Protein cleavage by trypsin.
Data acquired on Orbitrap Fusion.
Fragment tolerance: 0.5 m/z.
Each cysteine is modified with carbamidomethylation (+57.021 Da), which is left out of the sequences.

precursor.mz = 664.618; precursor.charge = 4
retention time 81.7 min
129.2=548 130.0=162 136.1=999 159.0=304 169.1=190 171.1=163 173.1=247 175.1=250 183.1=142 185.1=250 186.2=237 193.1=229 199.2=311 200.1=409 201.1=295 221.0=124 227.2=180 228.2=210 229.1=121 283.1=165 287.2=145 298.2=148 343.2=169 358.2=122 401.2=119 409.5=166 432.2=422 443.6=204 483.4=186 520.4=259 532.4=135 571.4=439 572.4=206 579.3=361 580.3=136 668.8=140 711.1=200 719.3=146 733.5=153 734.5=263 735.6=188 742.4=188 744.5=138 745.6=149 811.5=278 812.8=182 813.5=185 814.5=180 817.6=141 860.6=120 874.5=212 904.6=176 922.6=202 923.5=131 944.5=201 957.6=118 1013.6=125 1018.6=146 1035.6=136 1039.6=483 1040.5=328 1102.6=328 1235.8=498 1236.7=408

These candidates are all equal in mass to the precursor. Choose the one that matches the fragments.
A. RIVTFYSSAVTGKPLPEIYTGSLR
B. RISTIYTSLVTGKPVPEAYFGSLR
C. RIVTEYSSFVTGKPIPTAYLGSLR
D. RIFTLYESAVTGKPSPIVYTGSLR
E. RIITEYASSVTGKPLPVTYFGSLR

Option B, RISTIYTSLVTGKPVPEAYFGSLR. b and y ions matched: 5 for A, 15 for B, 6 for C, 6 for D and 10 for E.

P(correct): 99%
Peak labels:
y1 +R: 175.1
y4 +GSL: 432.2
y5 +F: 579.3
y6 +Y: 742.4
y7 +A: 813.5
y9 +PE: 1039.6
y9(2+): 520.4
b5: 571.4
b6 +Y: 734.5
b9 +TSL: 1035.6
b18(2+): 957.6
y3-NH3: 358.2
b7-H2O: 817.6
b8-H2O: 904.6
b9-NH3: 1018.6
a1: 129.2
y13(2+) or b13(2+): 711.1
y11 or b11: 1235.8
immonium Y: 136.1
b5 iso1: 572.4
y5 iso1: 580.3
y9 iso1: 1040.5